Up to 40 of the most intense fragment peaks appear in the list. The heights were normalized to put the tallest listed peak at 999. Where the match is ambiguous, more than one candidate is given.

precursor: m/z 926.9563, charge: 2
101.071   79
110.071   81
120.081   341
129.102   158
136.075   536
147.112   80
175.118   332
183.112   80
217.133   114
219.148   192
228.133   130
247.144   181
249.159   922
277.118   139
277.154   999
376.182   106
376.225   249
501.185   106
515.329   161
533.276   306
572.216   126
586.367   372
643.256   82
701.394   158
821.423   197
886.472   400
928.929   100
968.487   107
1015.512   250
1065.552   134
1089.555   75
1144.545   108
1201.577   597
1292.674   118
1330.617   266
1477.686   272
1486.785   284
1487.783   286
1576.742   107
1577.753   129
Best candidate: YIVFEGEEGQDAGGLLR 99%
Precursor mass error: -1.2 ppm
Matched intensity: 73%
Protein match: E3 ubiquitin-protein ligase HUWE1 (HUWE1, Q7Z6Z7)
Protein positions: 4047-4063
Species: Homo sapiens
Annotated peaks: {"101.071": "imm. Q", "120.081": "imm. F", "136.075": "imm. Y", "175.118": "y1", "219.148": "int VF-CO", "228.133": "int GGL", "247.144": "int VF", "249.159": "a2", "277.118": "int FE", "277.154": "b2", "376.225": "b3", "515.329": "y5", "586.367": "y6", "701.394": "y7", "886.472": "y9", "1015.512": "y10", "1144.545": "y11", "1201.577": "y12", "1330.617": "y13", "1477.686": "y14", "1576.742": "y15", "1577.753": "y15 13C"}

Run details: The sample analysed here came from Homo sapiens. The sample: run type: fraction series; strain: HCCLM3; material: cells; health: hepatocellular carcinoma; method: Q Exactive, data-dependent LC-MS/MS. The fragmentation method was HCD.